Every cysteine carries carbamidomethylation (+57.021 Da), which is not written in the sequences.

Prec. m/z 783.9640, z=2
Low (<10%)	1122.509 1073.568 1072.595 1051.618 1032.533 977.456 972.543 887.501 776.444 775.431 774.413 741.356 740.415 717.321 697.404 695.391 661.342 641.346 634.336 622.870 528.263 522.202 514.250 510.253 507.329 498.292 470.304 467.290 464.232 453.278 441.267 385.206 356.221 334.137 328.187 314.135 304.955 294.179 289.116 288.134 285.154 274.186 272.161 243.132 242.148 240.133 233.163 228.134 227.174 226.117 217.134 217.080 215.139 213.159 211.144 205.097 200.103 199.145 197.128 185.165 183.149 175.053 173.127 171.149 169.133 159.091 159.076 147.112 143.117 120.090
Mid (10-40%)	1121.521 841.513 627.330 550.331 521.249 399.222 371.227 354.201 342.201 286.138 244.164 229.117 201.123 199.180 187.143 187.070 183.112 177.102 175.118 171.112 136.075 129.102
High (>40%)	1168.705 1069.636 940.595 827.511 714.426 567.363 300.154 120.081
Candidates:
  LGEVVELLFPPVVR (99%)
PTMs: none
Chemical formula: C75H123N17O19
Bonds covered: 11 of 13
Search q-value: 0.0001
Protein match: Phosphatidate phosphatase LPIN3 (Lpin3, Q99PI4)
Location: 805-818
Species: Mus musculus
Precursor neutral mass: 1565.913 Da
Order taken from the database: L1-G2, P11-V12
Peaks accounted for: 175.118 -> y_1, 274.186 -> y_2, 470.304 -> y_4, 567.363 -> y_5, 714.426 -> y_6, 827.511 -> y_7, 940.595 -> y_8, 1069.636 -> y_9, 1168.705 -> y_10, 171.112 -> b_2, 300.154 -> b_3, 399.222 -> b_4, 498.292 -> b_5, 627.330 -> b_6, 740.415 -> b_7, 453.278 -> y_4-NH3, 550.331 -> y_5-NH3, 697.404 -> y_6-NH3, 1051.618 -> y_9-H2O, 143.117 -> a_2, 272.161 -> a_3, 371.227 -> a_4, 159.076 -> GE-CO internal, 169.133 -> PV-CO internal, 171.149 -> VV-CO internal, 187.070 -> GE internal, 197.128 -> PV internal, 199.145 -> VV internal, 199.180 -> LL-CO internal, 201.123 -> EV-CO internal, 215.139 -> EL-CO internal, 227.174 -> LL internal, 229.117 -> EV internal, 243.132 -> EL internal, 286.138 -> GEV internal, 294.179 -> PPV internal, 328.187 -> EVV internal, 342.201 -> VEL internal, 385.206 -> GEVV internal, 441.267 -> VVEL internal, 120.081 -> imm F

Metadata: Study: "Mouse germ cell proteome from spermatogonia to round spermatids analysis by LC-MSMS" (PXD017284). The analysed material came from Mus musculus. Proteins were proteolysed with trypsin. Instrument used: Q Exactive HF. Fragmentation used: HCD.